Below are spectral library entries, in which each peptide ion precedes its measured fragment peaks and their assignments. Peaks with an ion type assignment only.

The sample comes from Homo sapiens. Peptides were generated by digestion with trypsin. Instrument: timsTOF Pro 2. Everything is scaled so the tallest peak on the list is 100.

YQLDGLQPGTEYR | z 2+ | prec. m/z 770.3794
292.133 19 b2
577.258 21 b5
662.348 22 a6
690.337 29 b6
722.345 100 y6
850.410 27 y7
963.485 14 y8
1020.510 59 y9
1135.537 38 y10
1248.615 66 y11
P(correct): 99%